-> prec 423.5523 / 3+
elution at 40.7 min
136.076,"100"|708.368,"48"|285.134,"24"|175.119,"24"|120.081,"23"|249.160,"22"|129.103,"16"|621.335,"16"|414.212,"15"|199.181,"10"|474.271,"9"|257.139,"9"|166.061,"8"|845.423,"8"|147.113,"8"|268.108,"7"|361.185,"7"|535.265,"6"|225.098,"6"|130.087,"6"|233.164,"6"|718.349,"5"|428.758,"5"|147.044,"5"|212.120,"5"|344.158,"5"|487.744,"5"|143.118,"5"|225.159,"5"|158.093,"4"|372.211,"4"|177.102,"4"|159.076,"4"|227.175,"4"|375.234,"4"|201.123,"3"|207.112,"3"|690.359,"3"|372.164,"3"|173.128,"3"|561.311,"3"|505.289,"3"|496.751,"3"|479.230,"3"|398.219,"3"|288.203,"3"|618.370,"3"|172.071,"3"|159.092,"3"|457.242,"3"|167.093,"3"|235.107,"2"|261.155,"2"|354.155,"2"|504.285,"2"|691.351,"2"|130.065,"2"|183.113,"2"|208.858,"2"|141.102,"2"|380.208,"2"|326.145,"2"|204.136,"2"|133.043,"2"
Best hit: YIFHSFIE[Carbamidomethyl]R (90%)
Molecular formula: C61H85N15O15
Calculated monoisotopic mass: 1267.6350 Da
Bonds covered: 7 of 8
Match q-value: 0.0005
Source protein: Inter-alpha-trypsin inhibitor heavy chain H4 (ITIH4, Q3T052)
Residues: 539-547
Measured neutral mass: 1267.635 Da
Order taken from the database: Y1-I2
Peak annotations: 120.081 immonium F | 136.076 immonium Y | 158.093 y1-NH3 | 175.119 y1 | 207.112 SF-CO internal | 225.098 HS internal | 235.107 SF internal | 249.160 a2 | 257.139 FH-CO internal | 285.134 FH internal | 344.158 y2-NH3 | 354.155 FHS-H2O internal | 361.185 y2 | 372.164 FHS internal | 398.219 IFH internal | 414.212 y6-H2O²⁺ | 457.242 y3-NH3 | 474.271 y3 | 487.744 y7-H2O²⁺ | 496.751 y7²⁺ | 621.335 y4 | 690.359 y5-H2O | 708.368 y5 | 845.423 y6

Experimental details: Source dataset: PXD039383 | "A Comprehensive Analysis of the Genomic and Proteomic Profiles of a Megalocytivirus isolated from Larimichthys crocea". The sample was taken from Megalocytivirus sp. Lysis in urea/SDS buffer, reduction with DTT, alkylation with iodoacetamide, acetone precipitation, trypsin digestion, C18 desalting; nanoLC C18 with Q Exactive HF, data-dependent acquisition, m/z 350-1500. Conditions of this sample: strain: FD201807; material: supernatant of virus-infected cells; genome: OQ475017. Digestion of the proteins employed trypsin. Precursors were fragmented using HCD; instrument: Q Exactive HF.